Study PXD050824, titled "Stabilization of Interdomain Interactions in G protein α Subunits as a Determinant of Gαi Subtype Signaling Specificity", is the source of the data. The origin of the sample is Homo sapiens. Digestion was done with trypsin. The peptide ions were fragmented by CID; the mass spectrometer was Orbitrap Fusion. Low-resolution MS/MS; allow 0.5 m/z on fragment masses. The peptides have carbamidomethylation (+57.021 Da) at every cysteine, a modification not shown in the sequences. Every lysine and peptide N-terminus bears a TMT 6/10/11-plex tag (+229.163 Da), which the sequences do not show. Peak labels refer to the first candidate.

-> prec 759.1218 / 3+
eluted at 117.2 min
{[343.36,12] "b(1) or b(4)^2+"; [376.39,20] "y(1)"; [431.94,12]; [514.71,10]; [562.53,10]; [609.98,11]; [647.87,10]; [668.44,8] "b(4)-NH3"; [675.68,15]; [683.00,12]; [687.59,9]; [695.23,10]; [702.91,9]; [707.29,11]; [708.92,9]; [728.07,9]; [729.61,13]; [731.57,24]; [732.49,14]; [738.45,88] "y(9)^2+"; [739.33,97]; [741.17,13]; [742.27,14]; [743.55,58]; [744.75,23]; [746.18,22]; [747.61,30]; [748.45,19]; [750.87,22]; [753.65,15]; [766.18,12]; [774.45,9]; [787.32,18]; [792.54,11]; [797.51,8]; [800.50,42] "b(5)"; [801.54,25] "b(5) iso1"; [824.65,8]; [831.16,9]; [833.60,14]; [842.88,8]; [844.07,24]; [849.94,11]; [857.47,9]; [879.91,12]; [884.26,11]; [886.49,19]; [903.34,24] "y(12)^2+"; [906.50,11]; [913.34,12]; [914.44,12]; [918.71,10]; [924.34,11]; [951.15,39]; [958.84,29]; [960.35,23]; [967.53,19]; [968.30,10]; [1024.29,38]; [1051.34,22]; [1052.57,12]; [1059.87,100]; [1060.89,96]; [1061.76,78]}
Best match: LQTLDIGSNLEKEK
Match probability: 0.98
Not ruled out: none
Monoisotopic mass: 2274.3403 Da
Share of listed intensity explained: 15%
Cleavages seen: 3 of 13
Organism: Homo sapiens